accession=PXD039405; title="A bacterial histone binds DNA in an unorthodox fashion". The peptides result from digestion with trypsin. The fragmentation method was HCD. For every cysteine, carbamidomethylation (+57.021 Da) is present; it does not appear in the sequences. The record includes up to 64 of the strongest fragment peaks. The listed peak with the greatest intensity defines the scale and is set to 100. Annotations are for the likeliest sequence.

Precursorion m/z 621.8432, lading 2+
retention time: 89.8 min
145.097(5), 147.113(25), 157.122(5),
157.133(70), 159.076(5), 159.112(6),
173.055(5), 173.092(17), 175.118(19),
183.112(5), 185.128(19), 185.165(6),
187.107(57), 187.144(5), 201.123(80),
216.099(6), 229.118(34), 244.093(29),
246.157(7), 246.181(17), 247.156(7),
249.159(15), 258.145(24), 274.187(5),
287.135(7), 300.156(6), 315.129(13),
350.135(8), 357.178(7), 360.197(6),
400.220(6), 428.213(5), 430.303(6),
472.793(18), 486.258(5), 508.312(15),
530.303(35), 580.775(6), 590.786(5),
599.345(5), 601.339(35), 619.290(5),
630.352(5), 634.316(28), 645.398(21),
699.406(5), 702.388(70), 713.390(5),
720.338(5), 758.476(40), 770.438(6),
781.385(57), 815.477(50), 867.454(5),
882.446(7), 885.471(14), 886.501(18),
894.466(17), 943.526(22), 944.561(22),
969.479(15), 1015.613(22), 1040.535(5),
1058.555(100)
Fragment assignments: {"y1": 175.118, "y3": 360.197, "y5": 530.303, "y6": 601.339, "y7": 702.388, "y8": 815.477, "y9": 886.501, "y10": 943.526, "y11": 1058.555, "b2": 185.128, "b3": 300.156, "b4": 357.178, "b5": 428.213, "b8": 713.390, "y11-H2O": 1040.535, "a2": 157.133, "a5": 400.220, "int. N(+0.98)GA": 244.093}
ID: AIN(+0.98)GALTAGLGQR (0.99)
Modified residues: deamidation on N3; Molecular formula: C52H91N17O18; Precursor error: -0.8 ppm; Explained intensity: 42%; From protein: EscN/YscN/HrcN family type III secretion system ATPase (fliI, A0A150WV79); Protein positions: 152-164; Protein's organism: Bdellovibrio bacteriovorus; Measured neutral mass: 1241.672 Da